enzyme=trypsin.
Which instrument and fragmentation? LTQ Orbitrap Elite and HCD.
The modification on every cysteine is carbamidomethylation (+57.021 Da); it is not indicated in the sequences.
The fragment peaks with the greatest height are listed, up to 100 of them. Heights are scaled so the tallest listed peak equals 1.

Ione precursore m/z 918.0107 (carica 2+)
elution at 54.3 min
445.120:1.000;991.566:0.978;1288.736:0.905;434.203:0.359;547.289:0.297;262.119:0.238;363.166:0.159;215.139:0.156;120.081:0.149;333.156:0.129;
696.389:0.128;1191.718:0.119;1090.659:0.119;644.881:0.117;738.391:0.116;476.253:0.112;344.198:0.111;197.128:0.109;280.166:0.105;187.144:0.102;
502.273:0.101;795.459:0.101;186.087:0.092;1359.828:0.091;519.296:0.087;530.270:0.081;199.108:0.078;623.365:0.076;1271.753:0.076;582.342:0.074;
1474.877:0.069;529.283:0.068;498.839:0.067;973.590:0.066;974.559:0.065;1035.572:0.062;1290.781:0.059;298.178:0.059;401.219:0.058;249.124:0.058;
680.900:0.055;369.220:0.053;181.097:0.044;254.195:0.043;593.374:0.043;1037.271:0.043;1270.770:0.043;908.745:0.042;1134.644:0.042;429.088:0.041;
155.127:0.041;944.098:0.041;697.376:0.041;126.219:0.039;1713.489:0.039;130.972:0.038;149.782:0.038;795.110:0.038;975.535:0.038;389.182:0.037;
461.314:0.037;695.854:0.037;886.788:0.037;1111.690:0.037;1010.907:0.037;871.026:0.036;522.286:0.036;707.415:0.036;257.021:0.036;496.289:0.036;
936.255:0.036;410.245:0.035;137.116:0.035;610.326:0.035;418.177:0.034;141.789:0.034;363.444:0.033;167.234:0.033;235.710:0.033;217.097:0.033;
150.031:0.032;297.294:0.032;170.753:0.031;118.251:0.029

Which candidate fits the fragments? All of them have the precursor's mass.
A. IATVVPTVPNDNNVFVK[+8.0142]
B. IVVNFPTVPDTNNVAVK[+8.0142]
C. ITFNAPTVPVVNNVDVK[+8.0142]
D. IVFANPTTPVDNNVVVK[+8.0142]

C - ITFNAPTVPVVNNVDVK[+8.0142]. The counts of b and y ions that match are 2 for A, 2 for B, 13 for C and 6 for D.

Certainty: very high
Ion assignments:
  120.08 imm(F)
  137.12 y(1)-H2O
  155.13 y(1)
  181.10 internal PT-H2O
  186.09 internal NA
  187.14 a(2)
  197.13 b(2)-H2O
  199.11 internal PT
  215.14 b(2)
  249.12 internal TF
  254.20 y(2)
  262.12 internal FN
  280.17 internal PTV-H2O
  298.18 internal PTV
  333.16 internal FNA
  344.20 b(3)-H2O
  363.17 internal TFN
  369.22 y(3)
  434.20 internal TFNA
  476.25 b(4)
  496.29 y(9)++
  519.30 a(5)
  529.28 b(5)-H2O
  530.27 b(5)-NH3
  547.29 b(5)
  582.34 y(5)
  644.88 y(12)++
  696.39 y(6)
  795.46 y(7)
  974.56 y(9)-NH3
  991.57 y(9)
  1288.74 y(12)